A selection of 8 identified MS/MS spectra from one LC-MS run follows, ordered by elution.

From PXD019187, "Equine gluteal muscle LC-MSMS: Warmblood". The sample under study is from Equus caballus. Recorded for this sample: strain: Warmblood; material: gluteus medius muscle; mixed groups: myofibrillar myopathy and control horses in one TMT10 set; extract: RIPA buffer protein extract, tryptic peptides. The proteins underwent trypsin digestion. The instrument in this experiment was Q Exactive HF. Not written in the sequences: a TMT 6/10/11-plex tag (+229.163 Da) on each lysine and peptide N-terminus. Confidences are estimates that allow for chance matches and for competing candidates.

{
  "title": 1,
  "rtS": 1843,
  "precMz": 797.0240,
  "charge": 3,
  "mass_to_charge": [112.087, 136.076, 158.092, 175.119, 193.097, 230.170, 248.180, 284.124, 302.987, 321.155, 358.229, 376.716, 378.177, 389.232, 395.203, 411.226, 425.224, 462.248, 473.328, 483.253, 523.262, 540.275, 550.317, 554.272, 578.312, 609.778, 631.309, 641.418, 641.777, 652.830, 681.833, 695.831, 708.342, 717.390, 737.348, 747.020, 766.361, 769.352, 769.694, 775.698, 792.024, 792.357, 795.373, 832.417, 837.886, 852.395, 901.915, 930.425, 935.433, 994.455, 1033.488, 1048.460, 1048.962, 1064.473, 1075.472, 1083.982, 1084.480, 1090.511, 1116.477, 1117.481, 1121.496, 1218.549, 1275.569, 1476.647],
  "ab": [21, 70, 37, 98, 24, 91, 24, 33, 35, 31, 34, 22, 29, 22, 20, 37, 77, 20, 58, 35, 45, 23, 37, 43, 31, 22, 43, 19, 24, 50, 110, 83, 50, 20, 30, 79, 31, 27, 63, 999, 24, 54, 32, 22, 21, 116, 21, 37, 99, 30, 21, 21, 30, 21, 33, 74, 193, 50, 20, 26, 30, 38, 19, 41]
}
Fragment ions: 175.119: y1+ +R, 395.203: y3+ +GY, 523.262: y5+ +GA, 708.342: y7+ +GQ, 795.373: y8+ +S, 852.395: y9+ +G, 641.777: y13++, 358.229: b2+ +GA, 578.312: b4+ +GY, 425.224: b6++ +RD, 554.272: b10++, 631.309: b12++ +PG, 695.831: b13++ +E, 769.352: b14++ +M(+15.99), 158.092: y1-NH3+, 321.155: y2-NH3+, 378.177: y3-NH3+, 935.433: y10-CH4SO+, 1064.473: y11-CH4SO+, 1121.496: y12-CH4SO+, 1218.549: y13-CH4SO+, 609.778: y13-CH4SO++, 1275.569: y14-CH4SO+, 1476.647: y17-CH4SO+, 717.390: b5-NH3+, 832.417: b6-NH3+, 1033.488: b9-NH3+, 1090.511: b10-NH3+, 550.317: a4+, 775.698: precursor-CH4SO+++, 284.124: internal PGE, 112.087: Imm-R-NH3, 136.076: Imm-Y, 230.170: intact tag
Potential peptides:
1) GAGYRDGSGGPGEM(+15.99)GSGQGAGYR, probability 99%

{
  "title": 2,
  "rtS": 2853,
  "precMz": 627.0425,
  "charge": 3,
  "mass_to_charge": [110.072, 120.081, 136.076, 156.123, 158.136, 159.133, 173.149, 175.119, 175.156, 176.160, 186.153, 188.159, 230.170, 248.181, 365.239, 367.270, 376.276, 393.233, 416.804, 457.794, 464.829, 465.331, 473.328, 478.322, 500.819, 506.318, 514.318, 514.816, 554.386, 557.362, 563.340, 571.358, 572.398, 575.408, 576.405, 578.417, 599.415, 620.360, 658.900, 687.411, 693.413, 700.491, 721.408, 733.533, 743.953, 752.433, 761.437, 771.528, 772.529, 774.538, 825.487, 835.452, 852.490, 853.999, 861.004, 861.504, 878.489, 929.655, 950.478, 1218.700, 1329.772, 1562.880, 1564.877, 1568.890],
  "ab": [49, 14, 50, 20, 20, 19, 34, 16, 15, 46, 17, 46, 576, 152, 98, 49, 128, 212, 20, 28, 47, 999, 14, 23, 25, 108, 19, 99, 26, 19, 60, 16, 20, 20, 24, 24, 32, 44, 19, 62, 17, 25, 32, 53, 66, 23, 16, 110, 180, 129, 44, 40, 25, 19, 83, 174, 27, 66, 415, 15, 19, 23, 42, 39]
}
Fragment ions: 376.276: y1+ +K, 733.533: y2+ +K, 367.270: y2++, 416.804: y3++ +V, 929.655: y4+ +P, 465.331: y4++, 658.900: y8++, 687.411: y9++ +G, 743.953: y10++ +L, 393.233: b1+ +Y, 506.318: b2+ +L, 563.340: b3+ +G, 620.360: b4+ +G, 721.408: b5+ +T, 835.452: b6+ +N, 950.478: b7+ +D, 752.433: b10++ +PVK, 571.358: y6-NH3++, 365.239: a1+, 478.322: a2+, 693.413: a5+, 554.386: internal PVK, 136.076: Imm-Y, 230.170: intact tag
Potential peptides:
1) YLGGTNDPVKK, probability 98%

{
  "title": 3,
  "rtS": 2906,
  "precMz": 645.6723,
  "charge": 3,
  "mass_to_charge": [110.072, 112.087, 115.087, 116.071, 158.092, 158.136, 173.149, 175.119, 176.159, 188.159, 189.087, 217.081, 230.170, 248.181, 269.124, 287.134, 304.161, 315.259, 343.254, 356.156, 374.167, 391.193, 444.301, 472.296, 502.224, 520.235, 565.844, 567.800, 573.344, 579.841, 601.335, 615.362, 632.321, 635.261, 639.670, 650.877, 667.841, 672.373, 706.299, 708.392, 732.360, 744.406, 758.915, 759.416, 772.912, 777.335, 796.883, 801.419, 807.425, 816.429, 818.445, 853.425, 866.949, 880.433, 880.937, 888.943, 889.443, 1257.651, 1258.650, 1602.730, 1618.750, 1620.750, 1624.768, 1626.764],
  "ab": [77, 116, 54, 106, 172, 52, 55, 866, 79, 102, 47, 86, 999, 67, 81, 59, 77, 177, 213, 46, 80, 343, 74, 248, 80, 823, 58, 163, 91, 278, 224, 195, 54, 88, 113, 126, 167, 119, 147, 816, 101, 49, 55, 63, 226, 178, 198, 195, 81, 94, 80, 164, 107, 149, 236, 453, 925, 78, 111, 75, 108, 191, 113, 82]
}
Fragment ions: 175.119: y1+ +R, 304.161: y2+ +E, 391.193: y3+ +S, 520.235: y4+ +E, 635.261: y5+ +D, 706.299: y6+ +A, 777.335: y7+ +A, 567.800: y8++ +K, 632.321: y9++ +E, 667.841: y10++ +A, 732.360: y11++ +E, 796.883: y12++ +E, 343.254: b1+ +L, 472.296: b2+ +E, 601.335: b3+ +E, 672.373: b4+ +A, 801.419: b5+ +E, 579.841: b6++ +K, 615.362: b7++ +A, 650.877: b8++ +A, 708.392: b9++ +D, 772.912: b10++ +E, 816.429: b11++ +S, 158.092: y1-NH3+, 287.134: y2-NH3+, 374.167: y3-NH3+, 502.224: y4-H2O+, 807.425: b11-H2O++, 315.259: a1+, 444.301: a2+, 573.344: a3+, 639.670: precursor-H2O+++, 189.087: internal ES-CO, 217.081: internal ES, 112.087: Imm-R-NH3, 230.170: intact tag
Potential peptides:
1) LEEAEKAADESER, probability 99%

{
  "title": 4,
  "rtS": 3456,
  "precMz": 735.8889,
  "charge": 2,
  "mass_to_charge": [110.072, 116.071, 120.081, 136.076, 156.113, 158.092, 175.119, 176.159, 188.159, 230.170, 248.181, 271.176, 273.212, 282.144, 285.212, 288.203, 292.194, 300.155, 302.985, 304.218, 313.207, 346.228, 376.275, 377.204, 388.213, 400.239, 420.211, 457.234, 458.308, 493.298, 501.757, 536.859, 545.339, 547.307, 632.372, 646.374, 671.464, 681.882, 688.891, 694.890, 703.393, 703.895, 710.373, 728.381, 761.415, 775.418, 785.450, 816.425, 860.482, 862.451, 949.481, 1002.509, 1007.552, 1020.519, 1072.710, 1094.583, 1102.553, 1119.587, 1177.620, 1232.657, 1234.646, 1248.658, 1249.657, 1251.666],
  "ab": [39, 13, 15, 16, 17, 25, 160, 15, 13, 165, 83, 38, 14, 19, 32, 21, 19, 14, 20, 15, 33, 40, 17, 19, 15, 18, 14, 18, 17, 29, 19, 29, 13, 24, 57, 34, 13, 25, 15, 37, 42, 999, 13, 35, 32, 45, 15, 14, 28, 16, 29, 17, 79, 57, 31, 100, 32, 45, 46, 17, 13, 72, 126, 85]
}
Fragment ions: 175.119: y1+ +R, 288.203: y2+ +L, 458.308: y4+ +AV, 545.339: y5+ +S, 632.372: y6+ +S, 761.415: y7+ +E, 860.482: y8+ +V, 1007.552: y9+ +F, 1094.583: y10+ +S, 377.204: b1+ +M(+15.99), 710.373: b4+ +SFV, 158.092: y1-NH3+, 271.176: y2-NH3+, 400.239: b2-CH4SO+, 547.307: b3-CH4SO+, 646.374: b4-CH4SO+, 775.418: b5-CH4SO+, 862.451: b6-CH4SO+, 949.481: b7-CH4SO+, 1020.519: b8-CH4SO+, 1119.587: b9-CH4SO+, 703.895: precursor-CH4SO++, 120.081: Imm-F, 230.170: intact tag
Potential peptides:
1) M(+15.99)SFVESSAVLR, probability 99%

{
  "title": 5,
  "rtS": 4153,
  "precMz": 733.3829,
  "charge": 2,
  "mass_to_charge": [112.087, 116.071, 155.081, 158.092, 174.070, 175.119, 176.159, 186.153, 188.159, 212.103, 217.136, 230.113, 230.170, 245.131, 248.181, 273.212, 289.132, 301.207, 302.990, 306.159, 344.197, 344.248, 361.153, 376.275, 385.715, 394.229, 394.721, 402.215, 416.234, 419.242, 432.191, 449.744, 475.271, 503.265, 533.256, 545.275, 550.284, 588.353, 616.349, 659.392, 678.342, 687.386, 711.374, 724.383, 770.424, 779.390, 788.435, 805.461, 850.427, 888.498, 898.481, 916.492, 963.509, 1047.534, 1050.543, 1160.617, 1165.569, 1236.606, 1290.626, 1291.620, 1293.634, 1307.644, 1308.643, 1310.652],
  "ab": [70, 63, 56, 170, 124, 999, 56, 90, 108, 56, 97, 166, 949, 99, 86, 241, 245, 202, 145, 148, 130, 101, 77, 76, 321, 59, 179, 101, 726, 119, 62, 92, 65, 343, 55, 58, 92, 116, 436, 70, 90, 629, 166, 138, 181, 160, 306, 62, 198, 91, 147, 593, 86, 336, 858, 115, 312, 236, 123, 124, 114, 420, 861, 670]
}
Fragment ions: 175.119: y1+ +R, 306.159: y2+ +M, 419.242: y3+ +L, 550.284: y4+ +M, 678.342: y5+ +Q, 779.390: y6+ +T, 850.427: y7+ +A, 963.509: y8+ +L, 1050.543: y9+ +S, 1165.569: y10+ +D, 301.207: b1+ +A, 416.234: b2+ +D, 503.265: b3+ +S, 616.349: b4+ +L, 687.386: b5+ +A, 788.435: b6+ +T, 916.492: b7+ +Q, 1047.534: b8+ +M, 1160.617: b9+ +L, 158.092: y1-NH3+, 289.132: y2-NH3+, 402.215: y3-NH3+, 533.256: y4-NH3+, 770.424: b6-H2O+, 898.481: b7-H2O+, 273.212: a1+, 475.271: a3+, 588.353: a4+, 659.392: a5+, 888.498: a7+, 724.383: precursor-H2O++, 212.103: internal TQ-H2O, 217.136: internal ML-CO, 230.113: internal TQ, 245.131: internal ML, 361.153: internal TQM, 432.191: internal ATQM, 112.087: Imm-R-NH3, 230.170: intact tag
Potential peptides:
1) ADSLATQMLMR, probability 99%

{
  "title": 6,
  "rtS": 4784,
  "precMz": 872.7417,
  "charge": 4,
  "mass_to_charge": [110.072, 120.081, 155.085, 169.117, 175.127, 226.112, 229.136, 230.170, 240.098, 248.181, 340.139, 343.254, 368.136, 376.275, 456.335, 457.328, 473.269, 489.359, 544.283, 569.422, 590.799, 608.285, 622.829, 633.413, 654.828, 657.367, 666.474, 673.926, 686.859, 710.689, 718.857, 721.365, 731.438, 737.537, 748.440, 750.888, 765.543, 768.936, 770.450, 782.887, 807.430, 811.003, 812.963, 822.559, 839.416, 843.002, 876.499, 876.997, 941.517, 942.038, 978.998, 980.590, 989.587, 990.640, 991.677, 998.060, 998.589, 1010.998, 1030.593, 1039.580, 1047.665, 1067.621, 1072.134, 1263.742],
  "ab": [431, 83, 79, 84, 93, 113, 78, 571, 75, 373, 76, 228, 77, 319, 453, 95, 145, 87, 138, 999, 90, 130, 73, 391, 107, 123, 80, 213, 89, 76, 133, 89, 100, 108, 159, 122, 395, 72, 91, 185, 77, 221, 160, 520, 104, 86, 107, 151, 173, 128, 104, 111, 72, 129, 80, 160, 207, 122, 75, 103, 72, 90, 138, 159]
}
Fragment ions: 376.275: y1+ +K, 489.359: y2+ +I, 633.413: y4+ +GS, 748.440: y5+ +D, 876.499: y6+ +Q, 989.587: y7+ +L, 673.926: y8++ +K, 731.438: y9++ +D, 812.963: y10++ +Y, 876.997: y11++ +Q, 941.517: y12++ +E, 998.060: y13++ +L, 343.254: b1+ +L, 456.335: b2+ +I, 569.422: b3+ +L, 666.474: b4+ +P, 765.543: b5+ +V, 822.559: b6+ +G, 230.170: intact tag
Potential peptides:
1) LILPVGPAGGNQM(+15.99)LEQYDKLQDGSIK, probability 99%

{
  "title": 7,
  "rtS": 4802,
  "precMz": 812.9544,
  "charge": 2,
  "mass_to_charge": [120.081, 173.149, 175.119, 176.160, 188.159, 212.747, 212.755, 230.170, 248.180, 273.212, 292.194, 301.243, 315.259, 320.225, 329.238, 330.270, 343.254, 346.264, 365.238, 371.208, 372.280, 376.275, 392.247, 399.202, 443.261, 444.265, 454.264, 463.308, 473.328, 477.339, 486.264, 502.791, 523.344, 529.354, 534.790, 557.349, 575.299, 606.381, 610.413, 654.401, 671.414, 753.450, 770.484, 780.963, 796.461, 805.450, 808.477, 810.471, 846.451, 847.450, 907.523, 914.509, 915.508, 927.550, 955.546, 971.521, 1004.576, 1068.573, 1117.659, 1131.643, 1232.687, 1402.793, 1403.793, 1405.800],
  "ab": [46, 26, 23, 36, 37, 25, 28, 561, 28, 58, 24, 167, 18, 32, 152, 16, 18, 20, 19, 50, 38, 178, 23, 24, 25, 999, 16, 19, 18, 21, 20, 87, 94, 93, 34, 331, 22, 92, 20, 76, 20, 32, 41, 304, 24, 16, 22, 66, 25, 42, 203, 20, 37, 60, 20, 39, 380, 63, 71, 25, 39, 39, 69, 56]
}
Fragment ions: 376.275: y1+ +K, 523.344: y2+ +F, 971.521: y6+, 486.264: y6++, 1068.573: y7+ +P, 534.790: y7++, 329.238: b1+ +V, 444.265: b2+ +D, 557.349: b3+ +L, 654.401: b4+ +P, 808.477: b6+ +PG, 955.546: b7+ +F, 606.381: y3-CH4SO+, 753.450: y4-CH4SO+, 810.471: y5-CH4SO+, 907.523: y6-CH4SO+, 454.264: y6-CH4SO++, 1004.576: y7-CH4SO+, 502.791: y7-CH4SO++, 1117.659: y8-CH4SO+, 1232.687: y9-CH4SO+, 301.243: a1+, 529.354: a3+, 927.550: a7+, 780.963: precursor-CH4SO++, 399.202: internal PPGF, 120.081: Imm-F, 230.170: intact tag
Potential peptides:
1) VDLPPGFM(+15.99)FK, probability 99%

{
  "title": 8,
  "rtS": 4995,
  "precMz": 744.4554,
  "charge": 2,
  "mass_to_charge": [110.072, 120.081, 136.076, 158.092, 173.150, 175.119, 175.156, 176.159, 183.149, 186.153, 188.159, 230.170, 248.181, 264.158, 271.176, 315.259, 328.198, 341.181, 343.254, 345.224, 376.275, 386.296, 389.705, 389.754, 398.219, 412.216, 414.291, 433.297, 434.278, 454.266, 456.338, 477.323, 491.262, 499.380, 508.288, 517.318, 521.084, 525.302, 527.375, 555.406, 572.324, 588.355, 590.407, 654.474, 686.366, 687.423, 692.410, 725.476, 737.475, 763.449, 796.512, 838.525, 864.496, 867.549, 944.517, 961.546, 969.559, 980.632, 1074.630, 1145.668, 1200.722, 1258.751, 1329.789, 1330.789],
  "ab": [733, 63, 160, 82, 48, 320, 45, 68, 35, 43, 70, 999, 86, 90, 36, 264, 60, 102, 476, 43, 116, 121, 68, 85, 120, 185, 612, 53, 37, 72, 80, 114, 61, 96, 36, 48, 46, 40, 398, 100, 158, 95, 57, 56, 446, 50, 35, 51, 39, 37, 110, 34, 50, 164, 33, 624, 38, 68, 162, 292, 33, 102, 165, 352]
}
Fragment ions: 175.119: y1+ +R, 345.224: y3+ +GL, 508.288: y4+ +Y, 692.410: y6+ +AL, 763.449: y7+ +A, 864.496: y8+ +T, 961.546: y9+ +P, 1074.630: y10+ +L, 1145.668: y11+ +A, 343.254: b1+ +L, 414.291: b2+ +A, 527.375: b3+ +L, 725.476: b5+ +PT, 796.512: b6+ +A, 867.549: b7+ +A, 980.632: b8+ +L, 1200.722: b10+ +YG, 158.092: y1-NH3+, 271.176: y2-NH3+, 328.198: y3-NH3+, 491.262: y4-NH3+, 944.517: y9-NH3+, 315.259: a1+, 386.296: a2+, 499.380: a3+, 341.181: internal PTAA, 454.266: internal PTAAL, 136.076: Imm-Y, 230.170: intact tag
Potential peptides:
1) LALPTAALYGLR, probability 99%